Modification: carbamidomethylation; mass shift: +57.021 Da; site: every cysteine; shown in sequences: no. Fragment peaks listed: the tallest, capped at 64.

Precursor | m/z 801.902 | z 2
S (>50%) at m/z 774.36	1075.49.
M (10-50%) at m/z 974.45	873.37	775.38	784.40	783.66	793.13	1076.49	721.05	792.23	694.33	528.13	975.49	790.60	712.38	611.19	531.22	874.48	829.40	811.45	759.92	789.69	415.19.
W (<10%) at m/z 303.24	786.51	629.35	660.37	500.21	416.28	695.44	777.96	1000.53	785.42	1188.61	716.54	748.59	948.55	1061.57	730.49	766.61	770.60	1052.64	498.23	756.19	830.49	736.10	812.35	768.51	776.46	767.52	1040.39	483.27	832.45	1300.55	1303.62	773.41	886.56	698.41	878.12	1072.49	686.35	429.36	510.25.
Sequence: VAEDITTVNEDIGAR
Estimated probability: 99%
PTMs: none
Monoisotopic mass: 1601.7897 Da
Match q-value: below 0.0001
Measured neutral mass: 1601.789 Da
Order taken from the database: V1-E3, D11-I12, G13-R15
Ion assignments:
- 774.36: y7
- 1075.49: y10
- 974.45: y9
- 873.37: y8
- 775.38: y7 M+1
- 793.13: prec-H2O 2+
- 1076.49: y10 M+1
- 528.13: b5
- 975.49: y9 M+1
- 712.38: b7-H2O
- 611.19: b6-H2O
- 531.22: y5
- 874.48: y8 M+1
- 829.40: b8
- 811.45: b8-H2O
- 415.19: b4
- 303.24: y3
- 629.35: b6
- 660.37: y6
- 500.21: a5
- 1188.61: y11
- 830.49: b8 M+1
- 812.35: b8-H2O M+1
- 1300.55: b12
- 1303.62: y12
- 1072.49: b10
- 510.25: b5-H2O

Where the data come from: This one is from Magallana gigas. Sample details: material: gill mitochondria; extract: phosphoprotein-enriched mitochondrial proteins. Proteins were subjected to digestion with trypsin. Fragment m/z values are accurate only to about 0.5.